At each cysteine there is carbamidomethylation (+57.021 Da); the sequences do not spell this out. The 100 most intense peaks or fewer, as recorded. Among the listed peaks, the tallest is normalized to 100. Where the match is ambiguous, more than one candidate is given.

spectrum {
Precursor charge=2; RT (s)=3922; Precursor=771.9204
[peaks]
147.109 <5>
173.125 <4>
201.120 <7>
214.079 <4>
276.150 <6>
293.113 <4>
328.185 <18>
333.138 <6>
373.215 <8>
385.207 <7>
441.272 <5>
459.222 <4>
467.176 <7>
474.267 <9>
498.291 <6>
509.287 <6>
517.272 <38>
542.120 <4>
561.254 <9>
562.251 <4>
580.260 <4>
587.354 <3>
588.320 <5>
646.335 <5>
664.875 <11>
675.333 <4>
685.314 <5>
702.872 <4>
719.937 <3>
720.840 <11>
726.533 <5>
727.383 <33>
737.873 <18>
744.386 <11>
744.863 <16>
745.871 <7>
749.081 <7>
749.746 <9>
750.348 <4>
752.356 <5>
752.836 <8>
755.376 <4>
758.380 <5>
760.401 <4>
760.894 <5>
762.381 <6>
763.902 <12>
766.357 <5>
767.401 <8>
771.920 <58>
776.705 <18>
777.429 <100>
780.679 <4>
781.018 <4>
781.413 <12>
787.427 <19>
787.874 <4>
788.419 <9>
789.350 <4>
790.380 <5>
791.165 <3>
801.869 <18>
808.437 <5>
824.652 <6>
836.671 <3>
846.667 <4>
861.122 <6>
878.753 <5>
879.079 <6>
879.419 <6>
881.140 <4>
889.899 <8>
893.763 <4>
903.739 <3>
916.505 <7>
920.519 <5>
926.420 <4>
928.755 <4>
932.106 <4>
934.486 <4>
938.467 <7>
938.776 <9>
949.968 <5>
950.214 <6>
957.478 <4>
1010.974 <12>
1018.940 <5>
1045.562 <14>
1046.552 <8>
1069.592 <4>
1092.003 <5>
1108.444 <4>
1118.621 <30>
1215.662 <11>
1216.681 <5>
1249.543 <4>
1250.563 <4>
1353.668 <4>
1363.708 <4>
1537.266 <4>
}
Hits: {"DVIGIESLELTPTR": "90%"}
Mods: none
Elemental formula: C67H115N17O24
Theoretical neutral mass: 1541.8301 Da
Error: -2.5 ppm
Intensity explained: 19%
Bonds covered: 8 of 13
Neutral mass: 1541.826 Da
Residues the ladder does not order: D1-V2, S7-E9, P12-R14
Matched peaks:
| m/z | ion |
|---|---|
| 771.920 | p++ |
| 328.185 | b3 |
| 1045.562 | y9 |
| 1215.662 | y11 |
| 664.875 | y12++ |
| 474.267 | y4 |
| 373.215 | y3 |
| 938.467 | b9-H2O |
| 385.207 | b4 |
| 916.505 | y8 |
| 498.291 | b5 |
| 1069.592 | b10 |
| 587.354 | y5 |

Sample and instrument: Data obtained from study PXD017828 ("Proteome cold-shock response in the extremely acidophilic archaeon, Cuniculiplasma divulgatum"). Species of origin: Cuniculiplasma divulgatum. Enzymatic digestion was performed using trypsin.